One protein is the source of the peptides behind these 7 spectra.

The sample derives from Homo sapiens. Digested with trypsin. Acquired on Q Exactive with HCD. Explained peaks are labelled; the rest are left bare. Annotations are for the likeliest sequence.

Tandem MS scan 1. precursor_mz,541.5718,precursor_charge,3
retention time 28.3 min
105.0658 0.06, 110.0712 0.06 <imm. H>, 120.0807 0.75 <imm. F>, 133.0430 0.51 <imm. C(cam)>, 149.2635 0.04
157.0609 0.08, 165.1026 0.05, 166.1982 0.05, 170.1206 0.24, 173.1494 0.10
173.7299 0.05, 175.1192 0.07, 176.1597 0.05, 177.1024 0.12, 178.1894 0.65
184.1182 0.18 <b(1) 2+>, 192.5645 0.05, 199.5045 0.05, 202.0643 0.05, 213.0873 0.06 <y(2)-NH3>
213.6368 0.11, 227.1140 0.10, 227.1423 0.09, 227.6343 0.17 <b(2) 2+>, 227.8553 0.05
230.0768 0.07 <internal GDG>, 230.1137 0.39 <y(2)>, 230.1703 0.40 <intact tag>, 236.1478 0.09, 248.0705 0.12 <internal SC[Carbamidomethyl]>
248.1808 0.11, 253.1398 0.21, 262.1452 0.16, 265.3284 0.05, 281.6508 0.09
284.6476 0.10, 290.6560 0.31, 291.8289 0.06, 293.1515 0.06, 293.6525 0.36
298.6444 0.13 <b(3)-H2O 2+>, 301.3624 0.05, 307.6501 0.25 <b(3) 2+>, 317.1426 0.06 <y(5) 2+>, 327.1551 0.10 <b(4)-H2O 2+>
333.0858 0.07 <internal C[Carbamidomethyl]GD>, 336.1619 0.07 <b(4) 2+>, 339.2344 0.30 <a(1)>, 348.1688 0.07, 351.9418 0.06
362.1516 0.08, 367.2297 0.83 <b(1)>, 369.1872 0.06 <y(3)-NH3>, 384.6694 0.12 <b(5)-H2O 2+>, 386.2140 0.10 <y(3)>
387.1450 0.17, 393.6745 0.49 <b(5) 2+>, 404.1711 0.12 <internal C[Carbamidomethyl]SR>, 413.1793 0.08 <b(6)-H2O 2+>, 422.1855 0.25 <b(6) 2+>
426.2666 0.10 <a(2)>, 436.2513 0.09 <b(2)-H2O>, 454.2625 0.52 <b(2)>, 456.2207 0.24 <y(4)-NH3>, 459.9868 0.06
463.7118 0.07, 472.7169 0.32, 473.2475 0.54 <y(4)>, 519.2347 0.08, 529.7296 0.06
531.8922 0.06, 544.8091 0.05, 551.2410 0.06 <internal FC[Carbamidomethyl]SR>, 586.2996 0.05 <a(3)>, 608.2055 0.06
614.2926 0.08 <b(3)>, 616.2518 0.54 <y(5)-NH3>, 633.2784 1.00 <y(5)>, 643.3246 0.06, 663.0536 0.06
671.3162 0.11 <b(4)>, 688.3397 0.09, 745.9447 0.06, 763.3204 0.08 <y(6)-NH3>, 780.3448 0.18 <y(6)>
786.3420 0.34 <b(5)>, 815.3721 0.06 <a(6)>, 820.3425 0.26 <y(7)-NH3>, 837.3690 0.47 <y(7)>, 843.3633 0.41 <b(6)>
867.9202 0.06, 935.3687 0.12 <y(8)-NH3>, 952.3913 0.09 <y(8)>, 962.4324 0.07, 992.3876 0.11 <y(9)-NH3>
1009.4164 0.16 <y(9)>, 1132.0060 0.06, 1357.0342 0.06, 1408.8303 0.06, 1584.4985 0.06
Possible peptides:
- [TMT6plex]-HSC[Carbamidomethyl]GDGFC[Carbamidomethyl]SRPN - very high

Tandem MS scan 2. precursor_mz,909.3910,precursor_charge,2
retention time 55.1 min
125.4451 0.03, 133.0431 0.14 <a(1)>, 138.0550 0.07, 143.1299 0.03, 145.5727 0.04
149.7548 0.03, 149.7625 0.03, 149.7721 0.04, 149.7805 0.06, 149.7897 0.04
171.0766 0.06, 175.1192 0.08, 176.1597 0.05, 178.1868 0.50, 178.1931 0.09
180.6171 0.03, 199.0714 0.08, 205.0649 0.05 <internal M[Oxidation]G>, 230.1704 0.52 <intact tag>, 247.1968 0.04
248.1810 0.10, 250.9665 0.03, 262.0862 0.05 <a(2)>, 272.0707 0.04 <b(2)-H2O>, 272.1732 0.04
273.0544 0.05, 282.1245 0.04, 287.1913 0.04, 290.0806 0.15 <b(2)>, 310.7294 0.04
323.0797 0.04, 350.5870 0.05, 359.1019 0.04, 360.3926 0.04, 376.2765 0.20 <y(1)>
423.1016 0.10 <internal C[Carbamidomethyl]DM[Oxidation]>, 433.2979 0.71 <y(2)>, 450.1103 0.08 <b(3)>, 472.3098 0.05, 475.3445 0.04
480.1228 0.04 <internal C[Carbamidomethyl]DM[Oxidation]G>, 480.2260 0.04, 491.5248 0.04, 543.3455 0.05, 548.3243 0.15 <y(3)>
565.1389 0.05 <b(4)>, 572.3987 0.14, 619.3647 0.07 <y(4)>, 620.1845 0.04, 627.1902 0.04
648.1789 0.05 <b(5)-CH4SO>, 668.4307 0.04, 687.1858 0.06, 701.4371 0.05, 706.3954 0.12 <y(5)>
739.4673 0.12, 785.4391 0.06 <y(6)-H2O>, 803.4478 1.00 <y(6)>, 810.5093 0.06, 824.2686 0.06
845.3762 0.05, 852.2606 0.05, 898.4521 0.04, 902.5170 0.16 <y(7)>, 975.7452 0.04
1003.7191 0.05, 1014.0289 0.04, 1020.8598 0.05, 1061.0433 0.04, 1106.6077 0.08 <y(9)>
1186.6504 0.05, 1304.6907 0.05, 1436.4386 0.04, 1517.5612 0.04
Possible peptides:
- C[Carbamidomethyl]EC[Carbamidomethyl]DM[Oxidation]GFVPSADGK[TMT6plex] - very high

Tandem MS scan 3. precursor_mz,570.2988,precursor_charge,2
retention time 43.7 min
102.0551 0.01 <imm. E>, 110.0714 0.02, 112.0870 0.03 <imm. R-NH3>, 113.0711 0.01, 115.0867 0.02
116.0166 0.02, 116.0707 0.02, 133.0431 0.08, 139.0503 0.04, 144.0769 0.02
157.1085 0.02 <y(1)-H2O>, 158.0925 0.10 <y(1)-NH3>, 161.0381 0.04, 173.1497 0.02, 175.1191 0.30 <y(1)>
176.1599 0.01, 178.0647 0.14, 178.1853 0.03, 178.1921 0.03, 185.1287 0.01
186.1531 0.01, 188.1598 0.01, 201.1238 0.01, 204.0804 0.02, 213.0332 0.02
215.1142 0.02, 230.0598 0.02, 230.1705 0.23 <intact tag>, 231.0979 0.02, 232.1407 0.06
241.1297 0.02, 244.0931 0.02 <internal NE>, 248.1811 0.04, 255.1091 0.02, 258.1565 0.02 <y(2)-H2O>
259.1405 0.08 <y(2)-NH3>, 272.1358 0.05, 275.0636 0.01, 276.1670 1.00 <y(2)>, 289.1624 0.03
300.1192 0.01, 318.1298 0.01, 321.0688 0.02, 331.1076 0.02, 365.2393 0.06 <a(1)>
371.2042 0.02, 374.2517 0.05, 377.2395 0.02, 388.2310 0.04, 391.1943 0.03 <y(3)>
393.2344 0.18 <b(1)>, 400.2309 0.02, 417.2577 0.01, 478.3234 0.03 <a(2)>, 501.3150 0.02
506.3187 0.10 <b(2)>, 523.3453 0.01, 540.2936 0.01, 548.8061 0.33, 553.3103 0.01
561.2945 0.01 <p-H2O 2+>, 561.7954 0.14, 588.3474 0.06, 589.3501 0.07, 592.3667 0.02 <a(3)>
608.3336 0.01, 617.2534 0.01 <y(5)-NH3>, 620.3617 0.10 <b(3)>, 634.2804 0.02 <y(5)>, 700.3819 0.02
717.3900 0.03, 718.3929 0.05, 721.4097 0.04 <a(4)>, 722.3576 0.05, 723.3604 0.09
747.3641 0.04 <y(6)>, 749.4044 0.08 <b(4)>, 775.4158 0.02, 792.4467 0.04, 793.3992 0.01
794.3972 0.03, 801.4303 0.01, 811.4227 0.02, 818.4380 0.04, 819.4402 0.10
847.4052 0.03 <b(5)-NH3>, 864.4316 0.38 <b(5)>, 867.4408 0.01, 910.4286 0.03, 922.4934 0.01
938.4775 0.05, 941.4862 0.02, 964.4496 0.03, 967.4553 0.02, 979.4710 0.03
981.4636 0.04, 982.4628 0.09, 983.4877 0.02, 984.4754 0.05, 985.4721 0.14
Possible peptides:
- [TMT6plex]-YLNEDTR - very high

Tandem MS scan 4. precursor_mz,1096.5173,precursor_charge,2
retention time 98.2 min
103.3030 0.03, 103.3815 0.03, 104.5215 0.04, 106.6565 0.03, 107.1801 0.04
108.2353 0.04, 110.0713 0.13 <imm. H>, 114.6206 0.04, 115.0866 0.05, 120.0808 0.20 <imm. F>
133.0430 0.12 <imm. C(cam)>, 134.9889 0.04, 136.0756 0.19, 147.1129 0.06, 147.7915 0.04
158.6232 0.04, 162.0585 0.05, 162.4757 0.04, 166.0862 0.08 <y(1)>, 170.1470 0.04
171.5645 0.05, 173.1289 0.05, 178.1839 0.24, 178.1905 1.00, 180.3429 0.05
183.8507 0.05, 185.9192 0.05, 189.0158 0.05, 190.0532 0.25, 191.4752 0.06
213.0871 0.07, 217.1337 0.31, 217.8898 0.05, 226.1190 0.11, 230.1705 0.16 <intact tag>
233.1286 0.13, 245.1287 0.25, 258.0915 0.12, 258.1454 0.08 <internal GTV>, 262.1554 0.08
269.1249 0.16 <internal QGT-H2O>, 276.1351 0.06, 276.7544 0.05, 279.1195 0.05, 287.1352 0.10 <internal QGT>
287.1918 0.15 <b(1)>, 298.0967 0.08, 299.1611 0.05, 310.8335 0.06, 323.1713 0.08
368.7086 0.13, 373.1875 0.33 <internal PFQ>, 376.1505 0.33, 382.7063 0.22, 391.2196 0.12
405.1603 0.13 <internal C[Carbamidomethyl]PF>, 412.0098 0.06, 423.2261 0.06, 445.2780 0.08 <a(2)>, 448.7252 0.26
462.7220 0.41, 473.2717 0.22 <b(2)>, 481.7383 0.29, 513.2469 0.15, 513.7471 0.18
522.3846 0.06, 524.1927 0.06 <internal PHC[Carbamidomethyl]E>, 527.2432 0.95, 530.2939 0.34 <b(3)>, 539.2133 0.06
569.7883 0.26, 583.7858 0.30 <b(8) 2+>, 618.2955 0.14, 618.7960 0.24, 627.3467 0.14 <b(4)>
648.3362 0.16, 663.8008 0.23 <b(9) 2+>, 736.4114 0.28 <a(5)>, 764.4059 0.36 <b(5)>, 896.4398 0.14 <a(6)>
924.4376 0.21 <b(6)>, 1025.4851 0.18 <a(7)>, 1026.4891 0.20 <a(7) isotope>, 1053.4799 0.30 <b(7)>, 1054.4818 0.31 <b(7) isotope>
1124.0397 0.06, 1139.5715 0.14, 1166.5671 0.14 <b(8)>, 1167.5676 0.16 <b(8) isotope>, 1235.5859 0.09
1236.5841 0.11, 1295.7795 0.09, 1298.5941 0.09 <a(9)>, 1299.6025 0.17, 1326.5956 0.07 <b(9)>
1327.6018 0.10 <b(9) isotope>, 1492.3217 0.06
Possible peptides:
- [TMT6plex]-GWGPHC[Carbamidomethyl]EIC[Carbamidomethyl]PFQGTVAF - very high

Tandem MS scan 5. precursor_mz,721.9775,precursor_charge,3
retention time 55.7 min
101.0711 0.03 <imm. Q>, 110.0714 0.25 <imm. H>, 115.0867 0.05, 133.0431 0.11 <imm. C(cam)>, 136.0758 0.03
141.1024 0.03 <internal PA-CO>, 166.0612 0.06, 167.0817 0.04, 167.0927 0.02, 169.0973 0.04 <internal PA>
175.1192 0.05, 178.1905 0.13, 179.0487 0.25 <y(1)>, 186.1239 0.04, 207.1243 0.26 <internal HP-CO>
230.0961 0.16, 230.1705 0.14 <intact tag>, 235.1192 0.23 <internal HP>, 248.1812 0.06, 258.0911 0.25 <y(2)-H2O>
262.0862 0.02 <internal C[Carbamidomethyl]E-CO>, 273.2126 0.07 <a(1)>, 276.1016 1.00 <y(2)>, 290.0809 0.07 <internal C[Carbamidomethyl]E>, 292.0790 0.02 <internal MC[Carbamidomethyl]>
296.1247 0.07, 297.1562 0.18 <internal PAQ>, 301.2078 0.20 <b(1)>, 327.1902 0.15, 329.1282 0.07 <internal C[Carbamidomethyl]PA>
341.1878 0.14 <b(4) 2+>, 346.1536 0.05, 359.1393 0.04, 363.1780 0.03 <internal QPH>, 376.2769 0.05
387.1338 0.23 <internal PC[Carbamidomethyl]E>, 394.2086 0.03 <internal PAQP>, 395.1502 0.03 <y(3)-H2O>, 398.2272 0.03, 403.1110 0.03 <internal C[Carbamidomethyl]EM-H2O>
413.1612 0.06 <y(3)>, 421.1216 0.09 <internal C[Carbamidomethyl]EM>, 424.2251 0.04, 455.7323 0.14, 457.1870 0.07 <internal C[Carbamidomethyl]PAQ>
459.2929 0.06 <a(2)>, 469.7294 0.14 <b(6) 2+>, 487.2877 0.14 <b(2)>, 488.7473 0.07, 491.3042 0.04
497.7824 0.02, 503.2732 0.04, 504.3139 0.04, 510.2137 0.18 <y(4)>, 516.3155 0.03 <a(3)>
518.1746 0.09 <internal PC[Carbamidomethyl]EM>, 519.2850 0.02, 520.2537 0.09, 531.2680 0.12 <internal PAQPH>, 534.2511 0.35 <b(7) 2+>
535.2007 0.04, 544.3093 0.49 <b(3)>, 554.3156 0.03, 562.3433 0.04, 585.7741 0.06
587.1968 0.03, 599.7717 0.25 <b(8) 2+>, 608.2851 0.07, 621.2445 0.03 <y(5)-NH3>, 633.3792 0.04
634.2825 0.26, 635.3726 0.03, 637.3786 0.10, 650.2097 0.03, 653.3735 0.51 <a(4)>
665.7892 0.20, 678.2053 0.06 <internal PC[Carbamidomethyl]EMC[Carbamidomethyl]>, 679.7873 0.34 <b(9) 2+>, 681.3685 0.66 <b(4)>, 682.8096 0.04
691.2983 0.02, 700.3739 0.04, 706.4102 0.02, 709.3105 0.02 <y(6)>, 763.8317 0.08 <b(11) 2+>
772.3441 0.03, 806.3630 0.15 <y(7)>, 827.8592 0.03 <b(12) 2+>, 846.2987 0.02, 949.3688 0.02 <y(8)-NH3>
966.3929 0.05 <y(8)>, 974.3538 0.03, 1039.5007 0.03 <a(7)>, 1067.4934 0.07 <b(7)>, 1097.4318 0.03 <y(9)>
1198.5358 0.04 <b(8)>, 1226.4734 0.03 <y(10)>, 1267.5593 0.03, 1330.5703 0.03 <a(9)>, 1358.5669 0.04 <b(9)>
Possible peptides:
- [TMT6plex]-AWGHPC[Carbamidomethyl]EMC[Carbamidomethyl]PAQPHPC[Carbamidomethyl] - very high

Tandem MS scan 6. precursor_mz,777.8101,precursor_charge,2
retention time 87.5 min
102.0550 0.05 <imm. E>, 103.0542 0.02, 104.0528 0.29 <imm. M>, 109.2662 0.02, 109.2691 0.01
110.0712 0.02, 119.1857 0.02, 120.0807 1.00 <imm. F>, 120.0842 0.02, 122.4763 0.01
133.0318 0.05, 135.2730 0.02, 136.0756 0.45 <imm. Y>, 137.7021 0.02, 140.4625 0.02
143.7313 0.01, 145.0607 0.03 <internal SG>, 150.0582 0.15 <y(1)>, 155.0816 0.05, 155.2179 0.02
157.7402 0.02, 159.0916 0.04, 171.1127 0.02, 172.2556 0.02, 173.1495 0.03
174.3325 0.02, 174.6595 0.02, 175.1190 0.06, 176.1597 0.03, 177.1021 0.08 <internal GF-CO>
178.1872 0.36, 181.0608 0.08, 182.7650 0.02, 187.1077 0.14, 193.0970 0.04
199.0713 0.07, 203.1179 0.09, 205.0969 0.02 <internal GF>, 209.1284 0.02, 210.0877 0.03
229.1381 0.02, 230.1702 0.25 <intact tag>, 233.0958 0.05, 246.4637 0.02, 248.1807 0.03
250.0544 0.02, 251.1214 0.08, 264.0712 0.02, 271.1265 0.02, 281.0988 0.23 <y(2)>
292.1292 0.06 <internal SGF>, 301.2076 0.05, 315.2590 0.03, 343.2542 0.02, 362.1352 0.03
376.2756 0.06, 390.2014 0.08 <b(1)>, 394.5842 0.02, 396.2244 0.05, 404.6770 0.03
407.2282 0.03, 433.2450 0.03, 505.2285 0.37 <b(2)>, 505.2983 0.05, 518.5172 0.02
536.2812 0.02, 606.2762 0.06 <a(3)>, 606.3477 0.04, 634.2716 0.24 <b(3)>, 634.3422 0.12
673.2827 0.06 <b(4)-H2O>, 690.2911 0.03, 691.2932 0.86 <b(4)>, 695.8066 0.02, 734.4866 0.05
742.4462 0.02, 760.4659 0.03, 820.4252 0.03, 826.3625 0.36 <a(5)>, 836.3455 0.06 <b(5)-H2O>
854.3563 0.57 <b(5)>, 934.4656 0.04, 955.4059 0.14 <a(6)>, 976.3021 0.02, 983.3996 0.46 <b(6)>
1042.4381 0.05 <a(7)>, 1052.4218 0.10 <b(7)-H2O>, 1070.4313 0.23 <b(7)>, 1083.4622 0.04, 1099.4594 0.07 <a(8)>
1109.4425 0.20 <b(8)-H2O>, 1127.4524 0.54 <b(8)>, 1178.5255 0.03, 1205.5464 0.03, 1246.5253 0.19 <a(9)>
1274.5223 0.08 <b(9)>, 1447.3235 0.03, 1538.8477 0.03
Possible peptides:
- [TMT6plex]-C[Carbamidomethyl]DEGYESGFMM - very high

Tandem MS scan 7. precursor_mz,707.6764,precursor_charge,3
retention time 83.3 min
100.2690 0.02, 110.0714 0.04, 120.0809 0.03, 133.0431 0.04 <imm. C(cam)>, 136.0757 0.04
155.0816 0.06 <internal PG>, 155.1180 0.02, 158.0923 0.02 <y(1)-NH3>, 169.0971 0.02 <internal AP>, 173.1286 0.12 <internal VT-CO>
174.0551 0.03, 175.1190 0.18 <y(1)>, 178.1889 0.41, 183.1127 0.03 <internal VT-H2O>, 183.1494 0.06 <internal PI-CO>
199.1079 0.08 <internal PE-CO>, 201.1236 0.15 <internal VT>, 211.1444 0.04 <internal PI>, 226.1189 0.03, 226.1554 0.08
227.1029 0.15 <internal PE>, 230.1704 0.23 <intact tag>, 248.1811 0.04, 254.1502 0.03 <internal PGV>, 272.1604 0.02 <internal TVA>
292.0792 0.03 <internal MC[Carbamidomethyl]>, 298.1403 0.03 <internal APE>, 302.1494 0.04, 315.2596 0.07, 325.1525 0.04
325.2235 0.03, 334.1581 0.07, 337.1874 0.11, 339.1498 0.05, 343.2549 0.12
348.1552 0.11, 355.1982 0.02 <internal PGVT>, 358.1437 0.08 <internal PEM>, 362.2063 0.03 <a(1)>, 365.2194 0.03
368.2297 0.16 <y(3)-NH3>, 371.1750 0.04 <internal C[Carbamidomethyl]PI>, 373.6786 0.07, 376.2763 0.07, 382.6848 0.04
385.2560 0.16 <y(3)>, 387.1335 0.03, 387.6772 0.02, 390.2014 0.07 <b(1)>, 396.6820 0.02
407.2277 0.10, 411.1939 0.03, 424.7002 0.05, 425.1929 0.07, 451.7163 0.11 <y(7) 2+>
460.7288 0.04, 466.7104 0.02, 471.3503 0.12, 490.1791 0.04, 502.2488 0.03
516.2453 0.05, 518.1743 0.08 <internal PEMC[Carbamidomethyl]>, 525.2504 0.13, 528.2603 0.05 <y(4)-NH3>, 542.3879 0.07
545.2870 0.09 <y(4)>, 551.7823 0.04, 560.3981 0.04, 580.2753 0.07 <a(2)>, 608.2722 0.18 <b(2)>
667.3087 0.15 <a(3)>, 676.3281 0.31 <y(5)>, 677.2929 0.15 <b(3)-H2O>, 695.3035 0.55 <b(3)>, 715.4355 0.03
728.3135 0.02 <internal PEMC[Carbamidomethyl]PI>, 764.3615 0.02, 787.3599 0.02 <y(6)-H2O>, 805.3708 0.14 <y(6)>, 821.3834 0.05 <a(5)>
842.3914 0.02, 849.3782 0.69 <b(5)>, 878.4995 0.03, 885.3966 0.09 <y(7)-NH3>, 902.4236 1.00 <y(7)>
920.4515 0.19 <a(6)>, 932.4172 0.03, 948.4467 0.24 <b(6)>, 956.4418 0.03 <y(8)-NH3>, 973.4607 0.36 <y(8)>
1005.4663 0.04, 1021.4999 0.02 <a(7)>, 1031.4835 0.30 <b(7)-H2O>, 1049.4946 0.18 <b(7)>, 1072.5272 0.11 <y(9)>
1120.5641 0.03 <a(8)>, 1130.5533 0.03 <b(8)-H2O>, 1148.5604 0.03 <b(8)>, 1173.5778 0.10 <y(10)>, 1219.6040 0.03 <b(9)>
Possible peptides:
- [TMT6plex]-C[Carbamidomethyl]W[Dioxidation]SPGVTVAPEMC[Carbamidomethyl]PIR - high

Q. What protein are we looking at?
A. Fibrillin-1 (FBN1, P35555).